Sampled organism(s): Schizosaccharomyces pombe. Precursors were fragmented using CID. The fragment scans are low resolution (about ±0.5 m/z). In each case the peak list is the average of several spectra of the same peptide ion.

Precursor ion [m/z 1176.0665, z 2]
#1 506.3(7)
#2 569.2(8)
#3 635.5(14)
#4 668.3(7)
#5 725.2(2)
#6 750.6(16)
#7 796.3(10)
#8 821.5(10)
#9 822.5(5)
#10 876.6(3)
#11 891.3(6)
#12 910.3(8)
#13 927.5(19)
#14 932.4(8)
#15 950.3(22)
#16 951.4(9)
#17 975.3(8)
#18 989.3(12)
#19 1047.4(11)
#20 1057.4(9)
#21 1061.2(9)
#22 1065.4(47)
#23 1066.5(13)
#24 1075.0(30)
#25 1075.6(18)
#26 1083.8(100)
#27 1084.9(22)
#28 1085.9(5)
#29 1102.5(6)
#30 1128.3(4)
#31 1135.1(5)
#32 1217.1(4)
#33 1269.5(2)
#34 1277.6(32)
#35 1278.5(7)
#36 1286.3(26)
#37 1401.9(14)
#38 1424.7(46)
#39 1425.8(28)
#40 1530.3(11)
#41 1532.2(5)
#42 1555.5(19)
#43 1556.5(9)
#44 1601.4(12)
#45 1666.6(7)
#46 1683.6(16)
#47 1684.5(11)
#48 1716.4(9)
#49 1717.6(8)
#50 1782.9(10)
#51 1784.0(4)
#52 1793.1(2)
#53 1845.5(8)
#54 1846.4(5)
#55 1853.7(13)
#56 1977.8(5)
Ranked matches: {"ALPTDAVQMFVLDEADEMLSR": "firm"}
Intensity explained: 73%
Bonds covered: 12 of 20
Source protein: ATP-dependent RNA helicase eIF4A (tif1, P47943)
Residues: 156-176
Protein's organism: Schizosaccharomyces pombe
Stretches of unproven order: A1-L2, P3-D5, V11-L12, A15-D16, M18-R21
Fragment matches: y4 = 506.3, b6 = 569.2, y5 = 635.5, b7 = 668.3, b8 = 796.3, y7 = 821.5, y7+i = 822.5, b9-17 = 910.3, b9 = 927.5, y8-18 = 932.4, y8 = 950.3, y8+i = 951.4, y9-18 = 1047.4, b10-17 = 1057.4, y9 = 1065.4, y9+i = 1066.5, y19-18^2 = 1075.0, y19^2 = 1083.8, b12-17 = 1269.5, y11 = 1277.6, y11+i = 1278.5, b13 = 1401.9, y12 = 1424.7, y12+i = 1425.8, y13 = 1555.5, y13+i = 1556.5, y14-17 = 1666.6, y14 = 1683.6, y14+i = 1684.5, y15 = 1782.9, y15+i = 1784.0, y16 = 1853.7